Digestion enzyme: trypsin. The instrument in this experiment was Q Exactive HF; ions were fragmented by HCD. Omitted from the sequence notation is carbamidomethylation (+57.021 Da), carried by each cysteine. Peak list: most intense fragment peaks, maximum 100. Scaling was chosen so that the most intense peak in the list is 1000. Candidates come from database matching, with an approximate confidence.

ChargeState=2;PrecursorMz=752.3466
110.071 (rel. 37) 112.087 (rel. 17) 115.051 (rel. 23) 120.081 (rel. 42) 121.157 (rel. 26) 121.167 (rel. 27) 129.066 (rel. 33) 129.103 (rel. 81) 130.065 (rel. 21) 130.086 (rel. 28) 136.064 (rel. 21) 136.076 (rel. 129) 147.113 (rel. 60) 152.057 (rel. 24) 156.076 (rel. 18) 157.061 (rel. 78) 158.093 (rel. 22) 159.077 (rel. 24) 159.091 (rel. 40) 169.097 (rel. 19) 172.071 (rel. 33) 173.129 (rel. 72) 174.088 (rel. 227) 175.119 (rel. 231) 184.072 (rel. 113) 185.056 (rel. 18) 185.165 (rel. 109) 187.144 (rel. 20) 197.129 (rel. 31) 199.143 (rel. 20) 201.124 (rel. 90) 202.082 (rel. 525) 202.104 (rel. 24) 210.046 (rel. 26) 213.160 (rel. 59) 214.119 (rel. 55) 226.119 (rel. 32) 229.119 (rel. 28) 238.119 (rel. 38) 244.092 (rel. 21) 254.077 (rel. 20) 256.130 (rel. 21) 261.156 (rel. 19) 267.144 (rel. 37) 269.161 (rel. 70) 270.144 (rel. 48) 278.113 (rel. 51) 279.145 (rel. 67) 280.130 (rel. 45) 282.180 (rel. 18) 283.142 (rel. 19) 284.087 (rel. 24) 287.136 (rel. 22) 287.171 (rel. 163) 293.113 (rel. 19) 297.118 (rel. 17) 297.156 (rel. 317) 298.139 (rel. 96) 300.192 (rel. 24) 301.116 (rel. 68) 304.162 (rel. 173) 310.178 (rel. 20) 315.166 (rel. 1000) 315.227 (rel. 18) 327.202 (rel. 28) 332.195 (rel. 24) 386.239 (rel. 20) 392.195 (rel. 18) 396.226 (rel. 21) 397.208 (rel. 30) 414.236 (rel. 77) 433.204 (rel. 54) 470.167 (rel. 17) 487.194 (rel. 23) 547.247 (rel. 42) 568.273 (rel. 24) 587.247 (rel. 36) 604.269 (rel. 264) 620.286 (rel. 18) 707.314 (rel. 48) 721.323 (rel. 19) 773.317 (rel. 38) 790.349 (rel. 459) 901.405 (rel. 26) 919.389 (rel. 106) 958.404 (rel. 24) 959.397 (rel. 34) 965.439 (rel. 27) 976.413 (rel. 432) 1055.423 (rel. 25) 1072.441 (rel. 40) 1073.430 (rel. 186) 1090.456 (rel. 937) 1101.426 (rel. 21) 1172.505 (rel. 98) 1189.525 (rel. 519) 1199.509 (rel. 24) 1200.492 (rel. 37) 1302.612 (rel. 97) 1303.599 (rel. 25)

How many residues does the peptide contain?
Residue count: 13.

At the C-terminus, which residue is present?
The residue is arginine (R).

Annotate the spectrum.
{"y1 +R": 175.119, "y2 +E": 304.162, "y3 +E": 433.204, "y4 +N": 547.247, "y5 +G": 604.269, "y6 +W": 790.349, "y7 +E": 919.389, "y8 +G": 976.413, "y9 +N": 1090.456, "y10 +V": 1189.525, "y11 +L": 1302.612, "b2 +NS": 202.082, "b3 +L": 315.166, "b4 +V": 414.236, "y1-NH3": 158.093, "y2-NH3": 287.136, "y5-NH3": 587.247, "y6-NH3": 773.317, "y8-H2O": 958.404, "y9-H2O": 1072.441, "y9-NH3": 1073.430, "y10-NH3": 1172.505, "b2-H2O": 184.072, "b2-NH3": 185.056, "b3-H2O": 297.156, "b3-NH3": 298.139, "b4-H2O": 396.226, "b4-NH3": 397.208, "b6-NH3": 568.273, "a2": 174.088, "a3": 287.171, "a4": 386.239, "internal-NG": 172.071, "internal-SL-CO": 173.129, "internal-LV-CO": 185.165, "internal-SL": 201.124, "internal-LV": 213.160, "internal-VN": 214.119, "internal-NE": 244.092, "internal-SLV-H2O": 282.180, "internal-SLV": 300.192, "internal-NGE": 301.116, "internal-LVN": 327.202, "internal-NGEW": 487.194, "imm R-NH3": 112.087, "imm W": 159.091}

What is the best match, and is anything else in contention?
NSLVNGEWGNEER (0.99)

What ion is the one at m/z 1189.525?
m/z: 1189.525 | Ion: y10 | Description: the last 10 residues (VNGEWGNEER), charge 1+

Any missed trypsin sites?
None.

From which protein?
32 kDa beta-galactoside-binding lectin lec-3 (lec-3, Q09581, Caenorhabditis elegans), residues 217 to 229.

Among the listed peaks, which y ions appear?
y1, y2, y3, y4, y5, y6, y7, y8, y9, y10 and y11.